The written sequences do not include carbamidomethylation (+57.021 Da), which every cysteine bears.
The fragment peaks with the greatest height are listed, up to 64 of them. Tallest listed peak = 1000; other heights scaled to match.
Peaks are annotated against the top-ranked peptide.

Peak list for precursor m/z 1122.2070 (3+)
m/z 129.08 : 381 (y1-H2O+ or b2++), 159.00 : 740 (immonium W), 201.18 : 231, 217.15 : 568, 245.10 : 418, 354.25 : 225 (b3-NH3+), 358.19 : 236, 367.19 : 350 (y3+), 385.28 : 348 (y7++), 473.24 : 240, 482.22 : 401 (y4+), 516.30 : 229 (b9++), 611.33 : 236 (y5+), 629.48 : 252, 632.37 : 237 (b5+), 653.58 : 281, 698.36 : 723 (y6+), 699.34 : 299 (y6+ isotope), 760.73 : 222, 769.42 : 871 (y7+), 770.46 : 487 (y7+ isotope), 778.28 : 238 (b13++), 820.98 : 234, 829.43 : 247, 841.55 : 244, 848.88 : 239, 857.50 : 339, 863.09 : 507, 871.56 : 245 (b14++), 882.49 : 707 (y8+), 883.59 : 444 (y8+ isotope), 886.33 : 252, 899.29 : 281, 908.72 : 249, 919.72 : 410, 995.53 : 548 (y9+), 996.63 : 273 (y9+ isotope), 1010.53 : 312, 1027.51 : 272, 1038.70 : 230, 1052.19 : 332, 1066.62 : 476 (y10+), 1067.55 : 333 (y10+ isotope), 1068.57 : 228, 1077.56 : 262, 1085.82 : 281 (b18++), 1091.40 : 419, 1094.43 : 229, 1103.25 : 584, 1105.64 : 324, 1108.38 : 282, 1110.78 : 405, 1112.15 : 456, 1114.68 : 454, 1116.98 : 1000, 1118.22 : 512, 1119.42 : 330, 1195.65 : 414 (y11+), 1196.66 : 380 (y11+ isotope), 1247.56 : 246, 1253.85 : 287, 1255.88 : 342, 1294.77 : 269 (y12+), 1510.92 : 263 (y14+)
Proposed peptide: QQNFNTGIKDFDFWLSEVEALLASEDYGK (prob. 0.99)
PTMs: none
Formula: C153H222N36O50
Theoretical neutral mass: 3363.5936 Da
Mass error: +1.7 ppm
Protein: Spectrin alpha chain, non-erythrocytic 1 (Sptan1, P16546)
Residues: 1660-1688
Order not shown by the fragments: Q1-N5, T6-K9, D10-F13, S16-E17, Y27-K29

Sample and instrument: The biological source of the sample is Mus musculus. The proteins were cleaved with trypsin. The mass spectrometer used was Orbitrap Fusion ETD, with HCD as the fragmentation method. Expect fragment mass errors of up to 0.5 m/z.